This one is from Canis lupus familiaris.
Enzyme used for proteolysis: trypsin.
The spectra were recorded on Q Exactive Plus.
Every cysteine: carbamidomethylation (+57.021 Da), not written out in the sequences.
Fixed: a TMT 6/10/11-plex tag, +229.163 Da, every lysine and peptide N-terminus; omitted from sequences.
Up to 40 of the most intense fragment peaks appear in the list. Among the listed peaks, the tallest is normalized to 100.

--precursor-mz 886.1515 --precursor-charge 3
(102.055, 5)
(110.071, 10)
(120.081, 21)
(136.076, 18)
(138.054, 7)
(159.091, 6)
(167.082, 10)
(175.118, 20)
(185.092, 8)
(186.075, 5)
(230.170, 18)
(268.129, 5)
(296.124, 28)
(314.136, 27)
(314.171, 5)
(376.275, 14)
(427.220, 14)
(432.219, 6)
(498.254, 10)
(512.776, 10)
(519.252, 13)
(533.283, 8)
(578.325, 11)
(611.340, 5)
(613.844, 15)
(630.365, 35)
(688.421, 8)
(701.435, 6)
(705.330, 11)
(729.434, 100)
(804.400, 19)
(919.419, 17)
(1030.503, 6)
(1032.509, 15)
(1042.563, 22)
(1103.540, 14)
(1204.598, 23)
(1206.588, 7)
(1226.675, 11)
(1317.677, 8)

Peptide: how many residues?
22 residues.

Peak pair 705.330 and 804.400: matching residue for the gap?
Taking the difference yields 99.070, in agreement with valine (V), residue mass 99.068.

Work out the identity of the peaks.
175.118 = y1 +R, 432.219 = y3 +QE, 519.252 = y4 +S, 705.330 = y5 +W, 804.400 = y6 +V, 919.419 = y7 +D, 1032.509 = y8 +L, 1103.540 = y9 +A, 1204.598 = y10 +T, 1317.677 = y11 +L, 630.365 = b4, 729.434 = b5 +V, 1042.563 = b8 +PSE, 1226.675 = b10 +LA, 701.435 = a5, 167.082 = internal PS-H2O, 185.092 = internal PS, 296.124 = internal PSE-H2O, 314.136 = internal PSE, 314.171 = internal ELA, 427.220 = internal PSEL, 498.254 = internal PSELA, 611.340 = internal PSELAL, 102.055 = imm E, 159.091 = imm W, 230.170 = tag ion

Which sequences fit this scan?
SELAVPSELALLTALDVWSQER
Probability correct: 0.99

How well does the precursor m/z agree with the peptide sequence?
m/z calculated: 886.1514. Resulting error: +0.2 ppm.

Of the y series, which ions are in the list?
y1, y3, y4, y5, y6, y7, y8, y9, y10 and y11.